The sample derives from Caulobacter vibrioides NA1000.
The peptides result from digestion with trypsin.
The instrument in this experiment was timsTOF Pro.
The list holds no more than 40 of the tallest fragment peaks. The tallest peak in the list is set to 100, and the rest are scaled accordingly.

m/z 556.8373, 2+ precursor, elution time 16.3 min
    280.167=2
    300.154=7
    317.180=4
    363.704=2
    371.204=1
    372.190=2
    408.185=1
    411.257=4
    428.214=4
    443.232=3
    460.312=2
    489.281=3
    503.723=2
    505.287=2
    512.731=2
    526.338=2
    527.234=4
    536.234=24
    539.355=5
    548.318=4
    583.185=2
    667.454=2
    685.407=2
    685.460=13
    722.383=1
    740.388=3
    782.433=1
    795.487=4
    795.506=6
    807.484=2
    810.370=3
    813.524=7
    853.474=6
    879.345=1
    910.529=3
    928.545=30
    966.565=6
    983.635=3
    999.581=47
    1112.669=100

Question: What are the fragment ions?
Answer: 460.312 is y4, 685.460 is y6, 813.524 is y7, 928.545 is y8, 999.581 is y9, 300.154 is b3, 428.214 is b4, 853.474 is b8, 966.565 is b9, 539.355 is y5-H2O, 667.454 is y6-H2O, 795.506 is y7-H2O, 910.529 is y8-H2O, 548.318 is prec-NH3²⁺, 1112.669 is prec, 372.190 is DQK internal, 411.257 is PTVL internal

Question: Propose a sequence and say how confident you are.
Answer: IADQKPTVLK, probability 99%

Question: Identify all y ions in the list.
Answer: y4, y6, y7, y8 and y9.

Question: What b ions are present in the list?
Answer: b3, b4, b8 and b9.

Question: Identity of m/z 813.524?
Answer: The signal at m/z 813.524 is annotated y7: the last 7 residues (QKPTVLK), charge 1+.